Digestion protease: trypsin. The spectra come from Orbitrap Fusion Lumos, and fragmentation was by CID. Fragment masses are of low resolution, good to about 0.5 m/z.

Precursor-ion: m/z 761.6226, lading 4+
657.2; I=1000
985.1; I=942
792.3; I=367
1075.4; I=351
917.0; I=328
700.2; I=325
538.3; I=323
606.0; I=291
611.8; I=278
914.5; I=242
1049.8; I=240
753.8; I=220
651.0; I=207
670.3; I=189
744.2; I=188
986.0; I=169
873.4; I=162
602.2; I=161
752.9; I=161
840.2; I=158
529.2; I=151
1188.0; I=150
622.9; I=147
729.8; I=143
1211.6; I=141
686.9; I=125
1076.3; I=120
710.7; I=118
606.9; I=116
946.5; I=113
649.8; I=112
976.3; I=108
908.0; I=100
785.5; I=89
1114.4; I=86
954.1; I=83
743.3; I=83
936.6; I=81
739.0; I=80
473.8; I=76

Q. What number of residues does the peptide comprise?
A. It contains 26 residues.

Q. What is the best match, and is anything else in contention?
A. SEHTAPPPEEPTDK[TMT6plex]SPEAEDPLGVER
Probability: 0.99

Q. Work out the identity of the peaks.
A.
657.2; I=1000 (y16 3+)
985.1; I=942 (y16 2+)
792.3; I=367 (b20 3+)
1075.4; I=351 (b10)
917.0; I=328 (b15 2+)
700.2; I=325 (y17 3+)
538.3; I=323 (b10 2+)
606.0; I=291 (n/a)
611.8; I=278 (b15 3+)
914.5; I=242 (y8)
1049.8; I=240 (y17 2+)
753.8; I=220 (b19 3+)
651.0; I=207 (n/a)
670.3; I=189 (y6)
744.2; I=188 (n/a)
986.0; I=169 (n/a)
873.4; I=162 (b14 2+)
602.2; I=161 (n/a)
752.9; I=161 (n/a)
840.2; I=158 (y21 3+)
529.2; I=151 (n/a)
1188.0; I=150 (b20 2+)
622.9; I=147 (n/a)
729.8; I=143 (n/a)
1211.6; I=141 (y11)
686.9; I=125 (n/a)
1076.3; I=120 (b10 iso1)
710.7; I=118 (n/a)
606.9; I=116 (n/a)
946.5; I=113 (b9)
649.8; I=112 (y12 2+)
976.3; I=108 (n/a)
908.0; I=100 (n/a)
785.5; I=89 (y7)
1114.4; I=86 (y10 or y18 2+)
954.1; I=83 (n/a)
743.3; I=83 (y18 3+)
936.6; I=81 (y15 2+)
739.0; I=80 (n/a)
473.8; I=76 (b9 2+)

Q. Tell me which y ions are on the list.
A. y6, y7, y8, y11, y12, y15, y16, y17, y18 and y21.

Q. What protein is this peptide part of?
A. Zinc finger protein 512B (ZNF512B, Q96KM6), residues 651 to 676.

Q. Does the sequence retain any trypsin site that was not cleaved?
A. 1: after K14.